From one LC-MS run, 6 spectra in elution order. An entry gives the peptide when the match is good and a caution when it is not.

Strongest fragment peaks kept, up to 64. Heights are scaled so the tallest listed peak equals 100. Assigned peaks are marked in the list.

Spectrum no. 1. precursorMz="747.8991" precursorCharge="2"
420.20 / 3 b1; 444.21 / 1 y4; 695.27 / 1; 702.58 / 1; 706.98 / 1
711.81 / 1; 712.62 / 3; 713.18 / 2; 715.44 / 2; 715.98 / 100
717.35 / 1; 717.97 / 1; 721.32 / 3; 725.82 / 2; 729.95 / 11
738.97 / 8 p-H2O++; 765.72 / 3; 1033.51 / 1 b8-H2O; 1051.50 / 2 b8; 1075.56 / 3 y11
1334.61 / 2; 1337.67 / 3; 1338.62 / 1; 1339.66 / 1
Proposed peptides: {"(tmtpro)-DVM(ox)AGASVPTAR": "uncertain, 60%", "something unlisted": "uncertain, 40%"}
Neutral mass: 1493.784 Da

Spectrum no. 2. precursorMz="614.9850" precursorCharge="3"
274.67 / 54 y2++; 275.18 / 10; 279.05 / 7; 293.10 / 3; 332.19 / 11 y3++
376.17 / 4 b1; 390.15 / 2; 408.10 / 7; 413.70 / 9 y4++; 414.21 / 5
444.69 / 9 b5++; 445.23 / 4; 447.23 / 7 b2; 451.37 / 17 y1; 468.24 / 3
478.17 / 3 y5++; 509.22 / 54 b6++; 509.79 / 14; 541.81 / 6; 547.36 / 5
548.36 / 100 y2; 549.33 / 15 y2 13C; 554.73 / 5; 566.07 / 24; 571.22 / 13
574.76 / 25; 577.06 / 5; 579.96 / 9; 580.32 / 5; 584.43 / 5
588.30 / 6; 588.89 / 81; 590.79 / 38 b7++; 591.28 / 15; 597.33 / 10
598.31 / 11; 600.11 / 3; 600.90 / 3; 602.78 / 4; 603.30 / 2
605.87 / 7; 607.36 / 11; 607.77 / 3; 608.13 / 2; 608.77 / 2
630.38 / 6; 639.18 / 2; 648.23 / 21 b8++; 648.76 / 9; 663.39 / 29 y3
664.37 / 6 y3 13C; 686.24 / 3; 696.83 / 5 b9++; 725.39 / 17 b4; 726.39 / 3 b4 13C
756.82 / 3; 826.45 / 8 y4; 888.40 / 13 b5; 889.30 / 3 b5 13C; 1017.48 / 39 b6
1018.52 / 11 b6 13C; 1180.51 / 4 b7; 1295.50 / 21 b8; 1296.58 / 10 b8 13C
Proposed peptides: {"(tmtpro)-AAYDYEYDPK(tmtpro)": "secure, 99%"}
Modifications: a TMTpro tag on the N-terminus and a TMTpro tag on K10 | Monoisotopic mass: 1841.9333 Da | Source protein: Protein translocase subunit SecA (secA, A0A291QH65) | Neutral mass: 1841.933 Da | Stretches of unproven order: Y3-D4

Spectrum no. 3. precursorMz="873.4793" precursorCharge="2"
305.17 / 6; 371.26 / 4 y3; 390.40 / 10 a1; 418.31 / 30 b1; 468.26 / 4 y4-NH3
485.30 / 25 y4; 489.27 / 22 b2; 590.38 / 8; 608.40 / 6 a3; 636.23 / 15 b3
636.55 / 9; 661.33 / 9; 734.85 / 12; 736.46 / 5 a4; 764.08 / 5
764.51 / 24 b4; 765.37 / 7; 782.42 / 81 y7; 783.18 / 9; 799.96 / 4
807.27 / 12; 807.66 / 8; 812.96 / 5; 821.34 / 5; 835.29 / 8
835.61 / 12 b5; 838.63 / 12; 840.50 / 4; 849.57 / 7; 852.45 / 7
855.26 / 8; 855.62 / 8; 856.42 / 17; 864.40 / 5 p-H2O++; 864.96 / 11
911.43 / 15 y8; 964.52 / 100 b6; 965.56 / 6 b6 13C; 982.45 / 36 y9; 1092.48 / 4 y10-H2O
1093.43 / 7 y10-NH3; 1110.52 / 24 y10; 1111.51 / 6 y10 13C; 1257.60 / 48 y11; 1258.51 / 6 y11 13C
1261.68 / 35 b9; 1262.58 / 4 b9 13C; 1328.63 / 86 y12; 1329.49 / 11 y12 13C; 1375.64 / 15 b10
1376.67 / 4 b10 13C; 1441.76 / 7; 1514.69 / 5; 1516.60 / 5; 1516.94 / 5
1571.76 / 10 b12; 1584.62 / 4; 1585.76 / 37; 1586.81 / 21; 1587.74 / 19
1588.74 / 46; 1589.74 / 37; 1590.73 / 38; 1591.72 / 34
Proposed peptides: {"(tmtpro)-LAFQAEPAENPVR": "secure, 99%"}
Modifications: a TMTpro tag on the N-terminus | Monoisotopic mass: 1744.9433 Da | Source protein: Helicase-like (KY5_6034, A0A291QHH6) | Neutral mass: 1744.944 Da | Stretches of unproven order: P7-E9, P11-V12

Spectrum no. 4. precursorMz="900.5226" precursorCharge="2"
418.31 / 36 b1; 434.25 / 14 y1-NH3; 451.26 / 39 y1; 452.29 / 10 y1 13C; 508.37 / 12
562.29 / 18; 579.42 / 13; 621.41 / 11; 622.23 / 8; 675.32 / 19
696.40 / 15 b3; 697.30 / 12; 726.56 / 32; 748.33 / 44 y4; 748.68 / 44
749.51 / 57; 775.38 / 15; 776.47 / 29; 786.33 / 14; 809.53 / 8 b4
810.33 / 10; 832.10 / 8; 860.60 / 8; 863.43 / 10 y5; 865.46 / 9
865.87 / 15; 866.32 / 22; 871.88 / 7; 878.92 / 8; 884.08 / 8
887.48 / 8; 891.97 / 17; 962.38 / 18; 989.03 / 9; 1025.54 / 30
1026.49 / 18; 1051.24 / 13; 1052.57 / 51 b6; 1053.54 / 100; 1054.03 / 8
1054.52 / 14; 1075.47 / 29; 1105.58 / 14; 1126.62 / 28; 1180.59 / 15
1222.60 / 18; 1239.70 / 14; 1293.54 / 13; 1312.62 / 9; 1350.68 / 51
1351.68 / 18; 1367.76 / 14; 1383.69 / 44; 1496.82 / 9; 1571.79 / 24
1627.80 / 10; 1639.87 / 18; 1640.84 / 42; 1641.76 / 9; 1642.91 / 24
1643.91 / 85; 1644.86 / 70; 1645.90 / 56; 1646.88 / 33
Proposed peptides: {"(tmtpro)-IYDLQDPSIK(tmtpro)": "probable, 90%"}
Modifications: a TMTpro tag on the N-terminus and a TMTpro tag on K10 | Monoisotopic mass: 1799.0326 Da | Source protein: Tryptophan--tRNA ligase (trpS, A0A291QEG7) | Neutral mass: 1799.031 Da | Stretches of unproven order: Y2-D3, P7-I9

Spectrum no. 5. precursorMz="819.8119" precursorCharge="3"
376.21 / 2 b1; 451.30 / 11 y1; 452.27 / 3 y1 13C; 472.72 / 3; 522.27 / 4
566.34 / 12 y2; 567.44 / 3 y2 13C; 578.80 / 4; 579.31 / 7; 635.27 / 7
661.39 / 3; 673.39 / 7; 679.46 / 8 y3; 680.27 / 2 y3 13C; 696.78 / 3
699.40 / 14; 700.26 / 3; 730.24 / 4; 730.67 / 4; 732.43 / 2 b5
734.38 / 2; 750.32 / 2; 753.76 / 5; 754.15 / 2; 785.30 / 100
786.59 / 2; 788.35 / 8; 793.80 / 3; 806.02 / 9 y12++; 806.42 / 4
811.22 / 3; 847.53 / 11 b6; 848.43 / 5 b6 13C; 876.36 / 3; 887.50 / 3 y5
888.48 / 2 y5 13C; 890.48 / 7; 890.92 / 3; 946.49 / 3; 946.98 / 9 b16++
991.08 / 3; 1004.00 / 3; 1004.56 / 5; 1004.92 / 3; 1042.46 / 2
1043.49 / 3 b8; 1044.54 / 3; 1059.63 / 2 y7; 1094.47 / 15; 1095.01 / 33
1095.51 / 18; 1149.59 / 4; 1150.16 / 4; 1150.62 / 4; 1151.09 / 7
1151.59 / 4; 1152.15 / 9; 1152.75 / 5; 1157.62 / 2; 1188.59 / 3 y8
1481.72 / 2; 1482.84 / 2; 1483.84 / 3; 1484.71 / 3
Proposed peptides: {"(tmtpro)-AVSVADPVLLEATAHIDK(tmtpro)": "secure, 99%"}
Modifications: a TMTpro tag on the N-terminus and a TMTpro tag on K18 | Monoisotopic mass: 2456.4136 Da | Source protein: Cytochrome P450 (KY5_3474, A0A291QA39) | Neutral mass: 2456.414 Da | Stretches of unproven order: V2-A5, P7-V8, A12-T13, A14-H15

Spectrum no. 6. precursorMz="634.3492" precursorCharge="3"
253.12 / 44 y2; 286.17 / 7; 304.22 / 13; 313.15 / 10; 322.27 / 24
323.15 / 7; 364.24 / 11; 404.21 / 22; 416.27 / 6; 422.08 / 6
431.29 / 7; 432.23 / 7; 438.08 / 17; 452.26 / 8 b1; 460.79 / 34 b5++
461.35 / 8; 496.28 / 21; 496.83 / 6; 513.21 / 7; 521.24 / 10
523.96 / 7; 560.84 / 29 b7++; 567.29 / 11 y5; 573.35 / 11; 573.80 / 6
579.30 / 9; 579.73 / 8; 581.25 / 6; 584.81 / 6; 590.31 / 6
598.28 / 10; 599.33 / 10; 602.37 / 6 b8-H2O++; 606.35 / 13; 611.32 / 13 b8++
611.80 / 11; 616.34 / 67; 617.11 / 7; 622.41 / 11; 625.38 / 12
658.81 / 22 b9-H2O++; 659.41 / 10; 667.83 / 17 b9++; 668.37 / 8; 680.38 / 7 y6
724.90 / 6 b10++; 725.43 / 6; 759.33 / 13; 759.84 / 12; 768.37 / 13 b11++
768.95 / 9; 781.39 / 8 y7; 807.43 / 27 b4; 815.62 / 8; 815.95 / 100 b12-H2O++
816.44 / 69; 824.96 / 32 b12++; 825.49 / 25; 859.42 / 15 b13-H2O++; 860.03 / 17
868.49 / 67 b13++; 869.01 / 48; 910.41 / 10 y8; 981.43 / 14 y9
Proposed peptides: {"(tmtpro)-FLNQLAETINSISF": "probable, 90%"}
Modifications: a TMTpro tag on the N-terminus | Monoisotopic mass: 1900.0267 Da | Source protein: Putative small membrane protein (KY5_2746c, A0A291Q8L5) | Neutral mass: 1900.026 Da | Stretches of unproven order: L2-Q4

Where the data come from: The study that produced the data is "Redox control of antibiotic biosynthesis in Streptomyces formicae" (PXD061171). Origin (species): Streptomyces formicae. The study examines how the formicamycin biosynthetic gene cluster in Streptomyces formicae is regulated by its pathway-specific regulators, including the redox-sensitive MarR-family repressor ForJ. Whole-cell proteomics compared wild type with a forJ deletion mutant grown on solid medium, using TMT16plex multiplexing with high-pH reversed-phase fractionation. Sample details: material: whole-cell biomass; medium: SFM agar; time: 5 days growth. Proteolytic enzyme: trypsin. Instrument used: Orbitrap Eclipse. Fragmentation used: CID. Fragments were measured at unit resolution, so match them within 0.5 m/z.